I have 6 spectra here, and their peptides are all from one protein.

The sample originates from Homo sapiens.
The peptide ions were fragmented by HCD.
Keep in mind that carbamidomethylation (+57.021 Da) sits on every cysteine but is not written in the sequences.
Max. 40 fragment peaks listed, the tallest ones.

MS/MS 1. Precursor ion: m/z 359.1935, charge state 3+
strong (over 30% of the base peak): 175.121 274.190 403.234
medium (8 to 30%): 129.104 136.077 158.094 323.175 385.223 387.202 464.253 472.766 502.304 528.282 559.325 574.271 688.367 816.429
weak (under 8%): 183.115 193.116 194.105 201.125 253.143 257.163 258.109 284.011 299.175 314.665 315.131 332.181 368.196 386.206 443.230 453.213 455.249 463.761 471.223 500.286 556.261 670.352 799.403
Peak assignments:
ion	m/z
y3	403.234
y2	274.190
y1	175.121
y8^2	472.766
y3-H2O	385.223
y5	559.325
y6	688.367
y7	816.429
y4	502.304
b5	574.271
y1-NH3	158.094
y8-NH3^2	464.253
y3-H2O^2	193.116
b5-H2O	556.261
y2-NH3	257.163
y8-H2O^2	463.761
y6-H2O	670.352
y3-NH3	386.206
int QEG	315.131
int KQEG	443.230
y7-NH3	799.403
int QE	258.109
Proposed peptide: MKQEGVEVR
Posterior probability: 0.99

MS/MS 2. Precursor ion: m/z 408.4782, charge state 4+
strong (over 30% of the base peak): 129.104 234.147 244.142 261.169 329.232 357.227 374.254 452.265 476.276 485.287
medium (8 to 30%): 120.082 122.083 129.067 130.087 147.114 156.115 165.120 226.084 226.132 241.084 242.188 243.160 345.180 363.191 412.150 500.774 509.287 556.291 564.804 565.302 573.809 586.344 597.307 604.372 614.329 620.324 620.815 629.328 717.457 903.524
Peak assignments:
ion	m/z
b3	357.227
y2	234.147
a3	329.232
y1-H2O	129.104
b2	244.142
b4	485.287
y4	476.276
y8^2	452.265
y9^2	509.287
y5	604.372
y6	717.457
y10-H2O^2 M+1	565.302
y10-H2O^2	564.804
y11-NH3^2	629.328
y1	147.114
y3-H2O	345.180
y3	363.191
b5	614.329
b2-H2O	226.132
y10^2	573.809
y9-NH3^2	500.774
y1-NH3	130.087
y8	903.524
b5-NH3	597.307
int LK	242.188
Proposed peptide: RSIQENGELKIESK
Posterior probability: 0.99

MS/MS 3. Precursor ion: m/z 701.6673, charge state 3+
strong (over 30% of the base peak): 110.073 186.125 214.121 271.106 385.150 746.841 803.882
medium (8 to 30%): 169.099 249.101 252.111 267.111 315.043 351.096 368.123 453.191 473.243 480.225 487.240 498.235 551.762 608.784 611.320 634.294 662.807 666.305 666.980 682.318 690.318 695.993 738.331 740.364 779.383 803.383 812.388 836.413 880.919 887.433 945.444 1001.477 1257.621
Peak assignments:
ion	m/z
imm H	110.073
a2	186.125
y2	271.106
b12^2	746.841
y3	385.150
b2	214.121
y13-NH3^2	803.882
b13^2	803.383
b10^2	608.784
p-NH3^3	695.993
y5	611.320
b9^2	551.762
b7	836.413
y8	1001.477
int EH	267.111
b4	480.225
y13^2	812.388
b8^2	487.240
y3-NH3	368.123
y6	740.364
y7	887.433
y4	498.235
b5	666.305
int EHW	453.191
y15^2	945.444
b11^2	682.318
b12-NH3^2	738.331
y14^2	880.919
int NH	252.111
int EH-H2O	249.101
y11^2	662.807
y10^2	634.294
b6	779.383
Proposed peptide: NVEHWIGHENFELINHD
Posterior probability: 0.99

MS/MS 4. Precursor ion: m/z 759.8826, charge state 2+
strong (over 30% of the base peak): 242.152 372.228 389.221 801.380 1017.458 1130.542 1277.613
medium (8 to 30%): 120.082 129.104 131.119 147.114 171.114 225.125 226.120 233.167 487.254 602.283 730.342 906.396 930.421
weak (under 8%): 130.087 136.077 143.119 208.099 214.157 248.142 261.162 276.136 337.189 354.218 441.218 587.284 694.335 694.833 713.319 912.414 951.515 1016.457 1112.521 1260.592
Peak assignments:
ion	m/z
b2	242.152
y9	1017.458
y11	1277.613
y3	372.228
b3	389.221
y10	1130.542
y7	801.380
b2-NH3	225.125
y4	487.254
y8	930.421
int PQ	226.120
y6	730.342
int FL-CO	233.167
y5	602.283
y1	147.114
imm F	120.082
y1-H2O	129.104
int FL	261.162
y12-H2O^2 M+1	694.833
y12-H2O^2	694.335
a2	214.157
int QF	276.136
y6-NH3	713.319
int QF-CO	248.142
y1-NH3	130.087
y10-H2O	1112.521
y11-NH3	1260.592
y8-H2O	912.414
y3-H2O	354.218
Proposed peptide: IQFLSEAQDDPQK
Posterior probability: 0.99

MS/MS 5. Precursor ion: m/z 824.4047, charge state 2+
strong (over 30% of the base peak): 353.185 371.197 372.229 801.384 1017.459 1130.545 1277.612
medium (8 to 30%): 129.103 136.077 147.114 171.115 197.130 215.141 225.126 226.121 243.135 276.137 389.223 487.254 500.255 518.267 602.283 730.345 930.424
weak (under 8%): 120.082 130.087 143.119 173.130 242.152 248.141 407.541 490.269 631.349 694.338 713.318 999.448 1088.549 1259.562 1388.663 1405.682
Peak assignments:
ion	m/z
y9	1017.459
y3	372.229
b3-H2O	353.185
y10	1130.545
y7	801.384
y11	1277.612
b3	371.197
a2	215.141
b4-H2O	500.255
y8	930.424
b2-H2O	225.126
b4	518.267
y4	487.254
y6	730.345
int PQ	226.121
int QF	276.137
y5	602.283
y1-H2O	129.103
y1	147.114
b2	243.135
int IQF	389.223
int IQ	242.152
int QF-CO	248.141
y12-NH3	1388.663
y12-H2O^2	694.338
y12	1405.682
imm F	120.082
y1-NH3	130.087
b5	631.349
b11-NH3	1259.562
y6-NH3	713.318
y9-H2O	999.448
a4	490.269
Proposed peptide: EIQFLSEAQDDPQK
Posterior probability: 0.99

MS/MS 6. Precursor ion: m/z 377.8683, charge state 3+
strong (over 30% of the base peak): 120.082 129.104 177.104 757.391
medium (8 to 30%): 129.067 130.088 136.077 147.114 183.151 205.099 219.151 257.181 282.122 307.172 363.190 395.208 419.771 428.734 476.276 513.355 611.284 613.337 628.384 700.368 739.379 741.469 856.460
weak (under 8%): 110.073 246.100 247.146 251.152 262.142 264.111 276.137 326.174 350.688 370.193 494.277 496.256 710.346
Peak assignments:
ion	m/z
imm F	120.082
y7	757.391
y1-H2O	129.104
int GF-CO	177.104
int FV-CO	219.151
y8^2	428.734
int GF	205.099
y8	856.460
int GSH	282.122
y4	476.276
b2	129.067
y1	147.114
y5^2	307.172
y3	363.190
int GSHL	395.208
y5	613.337
y7-H2O	739.379
y1-NH3	130.088
y6	700.368
y6^2	350.688
y2	262.142
imm H	110.073
b3	276.137
int FV	247.146
y7-H2O^2	370.193
int GSH-H2O	264.111
int HL	251.152
Proposed peptide: AGFVGSHLTDK
Posterior probability: 0.99

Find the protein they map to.
UDP-glucuronic acid decarboxylase 1 (UXS1, Q8NBZ7).

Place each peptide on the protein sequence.
RSIQENGELKIESK (41-54), AGFVGSHLTDK (97-107), NVEHWIGHENFELINHD (128-144), MKQEGVEVR (246-254), EIQFLSEAQDDPQK (347-360), IQFLSEAQDDPQK (348-360).

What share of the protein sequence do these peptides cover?
15% of the sequence (65 out of 420 residues).